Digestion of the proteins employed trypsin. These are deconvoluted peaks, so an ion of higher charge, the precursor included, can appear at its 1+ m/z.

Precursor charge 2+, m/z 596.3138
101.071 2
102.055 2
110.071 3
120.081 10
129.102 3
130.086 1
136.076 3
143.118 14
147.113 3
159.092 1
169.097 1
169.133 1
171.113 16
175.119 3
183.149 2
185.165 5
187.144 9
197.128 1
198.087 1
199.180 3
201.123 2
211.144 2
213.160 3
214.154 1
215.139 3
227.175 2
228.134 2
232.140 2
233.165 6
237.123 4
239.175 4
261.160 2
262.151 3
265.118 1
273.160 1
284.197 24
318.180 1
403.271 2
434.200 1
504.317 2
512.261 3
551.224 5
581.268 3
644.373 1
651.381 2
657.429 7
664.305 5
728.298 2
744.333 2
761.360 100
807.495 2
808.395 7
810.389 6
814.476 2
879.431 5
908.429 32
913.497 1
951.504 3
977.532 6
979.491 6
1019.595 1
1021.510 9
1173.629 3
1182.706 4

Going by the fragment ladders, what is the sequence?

The precursor appears at m/z 596.3138 with charge 2+; its neutral mass is 1190.613 Da.

The y ladder begins at 19.018 (water plus a proton) and is read from the C-terminus:
y1 175.119: +156.101 = R
y2 262.151: +87.032 = S
y4 551.224: +289.073 = possibly C(+57.02) + E (order not shown)
y5 664.305: +113.081 = L/I
y6 761.360: +97.055 = P
y7 908.429: +147.069 = F
y8 1021.510: +113.081 = L/I
The last y ion falls 170.11 short of MH+, which corresponds to possibly A + V, or G + L/I (order not shown)

Series: b; read from: N-terminus; start: a proton (1.007):
b2 171.113: +170.106 = possibly A + V, or G + L/I (order not shown)
b3 284.197: +113.084 = L/I

So far the sequence reads (170.106 Da)LFPL(289.073 Da)SR, with masses in place of the unread parts. L is written for L/I.

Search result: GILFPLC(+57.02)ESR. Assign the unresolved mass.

The gap of 170.106 is GI, calculated 170.106.
The gap of 289.073 is C(+57.02)E, calculated 289.073.
Total: 1190.612 Da calculated, 1190.613 Da from the precursor.

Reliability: very strong
Fragment ions: 102.06: imm. E; 120.08: imm. F; 143.12: a2+; 171.11: b2+; 175.12: y1+; 183.15: int PL-CO; 199.18: int IL-CO; 211.14: int PL; 227.18: int IL; 233.17: int LF-CO; 261.16: int LF; 262.15: y2+; 284.20: b3+; 551.22: y4+; 664.31: y5+; 744.33: y6-NH3+; 761.36: y6+; 908.43: y7+; 1021.51: y8+